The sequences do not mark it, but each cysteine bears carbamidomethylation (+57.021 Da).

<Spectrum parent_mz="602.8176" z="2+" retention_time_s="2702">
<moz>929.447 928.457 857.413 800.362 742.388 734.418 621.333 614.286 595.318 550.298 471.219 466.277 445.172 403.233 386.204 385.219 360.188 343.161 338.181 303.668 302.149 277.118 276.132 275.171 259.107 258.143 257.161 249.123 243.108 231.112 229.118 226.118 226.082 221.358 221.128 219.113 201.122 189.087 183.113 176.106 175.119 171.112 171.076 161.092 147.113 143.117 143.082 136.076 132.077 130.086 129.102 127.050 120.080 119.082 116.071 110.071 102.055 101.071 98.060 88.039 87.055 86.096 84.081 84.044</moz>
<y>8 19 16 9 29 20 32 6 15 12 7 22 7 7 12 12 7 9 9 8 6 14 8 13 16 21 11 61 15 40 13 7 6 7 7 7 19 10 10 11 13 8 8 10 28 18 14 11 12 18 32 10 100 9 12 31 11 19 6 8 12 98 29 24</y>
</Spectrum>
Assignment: LDNQLAFQQK - 99%
Calculated monoisotopic mass: 1203.6248 Da
Precursor mass error: -3.4 ppm
Explained intensity: 50%
Backbone bonds with an ion: 8 of 9
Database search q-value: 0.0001
Order taken from the database: L1-D2
Fragment assignments: 84.044 [Q-NH3 immonium], 84.081 [K-NH3 immonium], 86.096 [L/I immonium], 87.055 [N immonium], 88.039 [D immonium], 101.071 [Q immonium], 120.080 [F immonium], 129.102 [y1-H2O], 130.086 [y1-NH3], 147.113 [y1], 201.122 [a2], 229.118 [b2], 257.161 [y2-H2O], 258.143 [y2-NH3], 275.171 [y2], 343.161 [b3], 385.219 [y3-H2O], 386.204 [y3-NH3], 403.233 [y3], 471.219 [b4], 550.298 [y4], 621.333 [y5], 734.418 [y6]

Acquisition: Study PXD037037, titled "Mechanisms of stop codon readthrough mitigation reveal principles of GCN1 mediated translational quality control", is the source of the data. Organisms in this study: Caenorhabditis elegans and Homo sapiens. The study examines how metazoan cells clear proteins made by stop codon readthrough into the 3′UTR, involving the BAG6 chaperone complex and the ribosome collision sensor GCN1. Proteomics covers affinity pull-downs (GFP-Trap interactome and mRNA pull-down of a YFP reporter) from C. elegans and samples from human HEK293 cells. Enzyme used for proteolysis: trypsin. Instrument used: Q Exactive HF. Fragmentation used: HCD.